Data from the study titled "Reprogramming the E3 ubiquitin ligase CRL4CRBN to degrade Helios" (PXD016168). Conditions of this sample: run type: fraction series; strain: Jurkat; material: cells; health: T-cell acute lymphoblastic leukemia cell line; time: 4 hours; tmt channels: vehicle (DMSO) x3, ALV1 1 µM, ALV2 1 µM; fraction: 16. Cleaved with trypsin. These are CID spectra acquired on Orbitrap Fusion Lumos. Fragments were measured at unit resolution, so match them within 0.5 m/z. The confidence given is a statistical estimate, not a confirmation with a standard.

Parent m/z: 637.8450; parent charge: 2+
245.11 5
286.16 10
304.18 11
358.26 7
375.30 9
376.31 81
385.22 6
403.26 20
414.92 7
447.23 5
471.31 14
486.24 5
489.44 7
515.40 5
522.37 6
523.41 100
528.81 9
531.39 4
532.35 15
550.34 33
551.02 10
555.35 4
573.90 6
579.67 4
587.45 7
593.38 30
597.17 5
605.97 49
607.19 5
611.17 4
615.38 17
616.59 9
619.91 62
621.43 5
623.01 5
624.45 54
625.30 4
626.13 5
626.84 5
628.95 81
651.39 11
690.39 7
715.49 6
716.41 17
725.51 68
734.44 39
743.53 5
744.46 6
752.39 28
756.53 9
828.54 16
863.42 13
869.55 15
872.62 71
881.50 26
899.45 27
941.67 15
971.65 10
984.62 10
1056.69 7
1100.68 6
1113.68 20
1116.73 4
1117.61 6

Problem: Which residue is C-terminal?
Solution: Lysine (K)

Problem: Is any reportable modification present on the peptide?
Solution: Yes, it is modified: a TMT 6/10/11-plex tag on K9.

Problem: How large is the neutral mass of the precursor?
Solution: It is 1273.675 Da, since (m/z − 1.00728) × 2 gives that value.

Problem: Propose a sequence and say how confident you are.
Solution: SSEVFTTFK[+229.1629] (99%)

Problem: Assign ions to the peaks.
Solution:
* 286.16 = b3-H2O
* 304.18 = b3
* 358.26 = y1-H2O
* 376.31 = y1
* 385.22 = b4-H2O
* 403.26 = b4
* 522.37 = a5
* 523.41 = y2
* 532.35 = b5-H2O
* 550.34 = b5
* 551.02 = y7++
* 624.45 = y3
* 625.30 = y3 M+1
* 628.95 = p-H2O++
* 651.39 = b6
* 725.51 = y4
* 734.44 = b7-H2O
* 752.39 = b7
* 872.62 = y5
* 881.50 = b8-H2O
* 899.45 = b8
* 971.65 = y6
* 1100.68 = y7

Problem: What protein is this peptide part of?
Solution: Alpha-taxilin (TXLNA, P40222), residues 404 to 412.

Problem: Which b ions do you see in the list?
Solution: b3, b4, b5, b6, b7 and b8.

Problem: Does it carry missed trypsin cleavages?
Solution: None were missed.